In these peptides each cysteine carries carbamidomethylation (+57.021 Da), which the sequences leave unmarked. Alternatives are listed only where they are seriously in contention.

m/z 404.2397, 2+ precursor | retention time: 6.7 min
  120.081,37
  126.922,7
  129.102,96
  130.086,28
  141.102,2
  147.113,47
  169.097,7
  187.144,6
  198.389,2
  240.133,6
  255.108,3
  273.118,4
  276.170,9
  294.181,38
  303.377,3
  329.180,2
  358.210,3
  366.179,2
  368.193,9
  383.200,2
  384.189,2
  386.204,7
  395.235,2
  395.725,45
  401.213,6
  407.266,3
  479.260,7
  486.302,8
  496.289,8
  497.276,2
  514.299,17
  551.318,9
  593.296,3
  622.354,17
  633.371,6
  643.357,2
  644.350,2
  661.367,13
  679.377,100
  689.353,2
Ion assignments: {"120.081": "Imm-F", "129.102": "y1-H2O", "130.086": "y1-NH3", "147.113": "y1", "169.097": "b2-NH3", "240.133": "b3-NH3", "273.118": "internal-GAGS", "276.170": "y2-H2O", "294.181": "y2", "329.180": "internal-AGSI", "383.200": "b5-H2O", "384.189": "b5-NH3", "395.235": "p-H2O 2+", "395.725": "p-NH3 2+", "401.213": "b5", "407.266": "y3", "486.302": "a6", "496.289": "b6-H2O", "497.276": "b6-NH3", "514.299": "b6", "551.318": "y5", "622.354": "y6", "633.371": "a7", "643.357": "b7-H2O", "661.367": "b7", "679.377": "y7"}
Potential peptides: {"KGAGSIFK": "99%"}
Theoretical neutral mass: 806.4650 Da
Error: -0.2 ppm
Intensity explained: 90%
Cleavages seen: 6 of 7
Source protein: Large ribosomal subunit protein uL2 (RpL8, A0A2B4SE35)

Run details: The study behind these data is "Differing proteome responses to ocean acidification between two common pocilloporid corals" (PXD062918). Derived from Stylophora pistillata. Conditions of this sample: material: whole body tissue; treatment: seawater pCO2 ~940 ppm; time: 62 days; medium: seawater at 28 C; method: Q Exactive HF, label-free. Proteins were subjected to digestion with trypsin. Acquired with HCD fragmentation.